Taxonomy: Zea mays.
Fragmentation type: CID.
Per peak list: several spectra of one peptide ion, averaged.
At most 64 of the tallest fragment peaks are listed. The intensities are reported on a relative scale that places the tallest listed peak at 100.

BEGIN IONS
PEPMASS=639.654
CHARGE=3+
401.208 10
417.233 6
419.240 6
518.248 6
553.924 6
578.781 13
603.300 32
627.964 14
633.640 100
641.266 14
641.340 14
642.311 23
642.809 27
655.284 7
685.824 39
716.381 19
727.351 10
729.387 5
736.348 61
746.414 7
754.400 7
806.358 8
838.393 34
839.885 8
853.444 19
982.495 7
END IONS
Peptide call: QLGFTSGASSQHIADELR (90%)
Monoisotopic mass: 1915.9388 Da; Share of listed intensity explained: 75%; Backbone bonds with an ion: 8 of 17; Order not shown by the fragments: Q1-L2, G3-F4, G7-Q11, A14-D15, E16-R18
Peak identities: 417.233 y3; 603.300 y5; 633.640 p-H2O(3+); 642.311 y12(2+); 642.809 y12(2+) isotope; 685.824 y13(2+); 716.381 y6; 727.351 y14-H2O(2+); 736.348 y14(2+); 806.358 b16-H2O(2+); 838.393 y16(2+); 853.444 y7